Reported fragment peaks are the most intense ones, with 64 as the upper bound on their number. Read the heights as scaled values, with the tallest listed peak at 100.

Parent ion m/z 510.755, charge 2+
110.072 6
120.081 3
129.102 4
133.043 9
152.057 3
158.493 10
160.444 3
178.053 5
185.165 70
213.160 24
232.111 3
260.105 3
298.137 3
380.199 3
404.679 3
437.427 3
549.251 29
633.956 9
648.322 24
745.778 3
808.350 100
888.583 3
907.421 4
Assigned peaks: 549.251 = y5 | 648.322 = y6 | 808.350 = y7 | 404.679 = y7^2 | 907.421 = y8 | 213.160 = b2 | 129.102 = y1-H2O | 185.165 = a2 | 232.111 = internal VC(+57.02)-CO | 260.105 = internal VC(+57.02) | 133.043 = Imm-C(cam)
Shortlist: {"LVC(+57.02)VGSEEK": "very high, 99%"}
Modified residues: carbamidomethylation on C3 | Formula: C42H73N11O16S | Protein: Glutathione reductase (gor, P06715) | Residues: 393-401 | Precursor neutral mass: 1019.495 Da

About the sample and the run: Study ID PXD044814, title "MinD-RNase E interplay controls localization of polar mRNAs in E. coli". This one is from Escherichia coli. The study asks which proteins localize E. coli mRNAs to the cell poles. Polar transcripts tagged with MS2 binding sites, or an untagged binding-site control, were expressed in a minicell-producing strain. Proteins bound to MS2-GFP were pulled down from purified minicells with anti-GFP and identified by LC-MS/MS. Conditions of this sample: strain: chi1488 (minicell-producing); material: minicells (cell poles); extract: anti-GFP pull-down of MS2-GFP-bound RNA, on-bead tryptic digest. Proteolytic enzyme: trypsin. Acquisition instrument: Q Exactive Plus. Peaks come from MaxQuant's processed lists, in which most multiply charged fragments are given as 1+.